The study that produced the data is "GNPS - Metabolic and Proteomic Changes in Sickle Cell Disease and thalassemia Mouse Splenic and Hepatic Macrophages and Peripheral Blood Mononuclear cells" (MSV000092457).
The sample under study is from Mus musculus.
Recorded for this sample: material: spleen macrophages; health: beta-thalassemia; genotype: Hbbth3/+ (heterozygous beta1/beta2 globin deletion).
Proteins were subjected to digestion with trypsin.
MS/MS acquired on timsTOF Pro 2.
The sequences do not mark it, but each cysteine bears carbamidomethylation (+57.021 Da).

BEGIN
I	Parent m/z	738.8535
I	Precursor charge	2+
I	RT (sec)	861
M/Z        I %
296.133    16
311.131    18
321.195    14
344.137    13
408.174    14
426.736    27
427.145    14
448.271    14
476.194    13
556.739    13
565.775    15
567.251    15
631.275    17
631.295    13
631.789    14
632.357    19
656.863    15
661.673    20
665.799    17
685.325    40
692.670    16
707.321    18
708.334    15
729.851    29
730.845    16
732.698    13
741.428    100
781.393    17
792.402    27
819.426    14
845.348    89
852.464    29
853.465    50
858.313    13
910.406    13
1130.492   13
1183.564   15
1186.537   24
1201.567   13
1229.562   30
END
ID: LANRDDCPSTVTK - 0.99
Mods: only the fixed ones | Precursor error: -7.7 ppm | Intensity explained: 33% | Source protein: Resistin-like gamma (Retnlg, Q8K426) | Position in protein: 45-57 | Observed mass: 1475.692 Da | Termini: one end was not made by the enzyme | Residues the ladder does not order: L1-D6, P8-S9
Explained peaks: 448.271 is y4, 632.357 is y6 +PS, 792.402 is y7 +C, 685.325 is b6, 845.348 is b7 +C, 1130.492 is b10 +PST, 1229.562 is b11 +V, 665.799 is b12++ +T, 556.739 is b10-H2O++, 729.851 is p-H2O++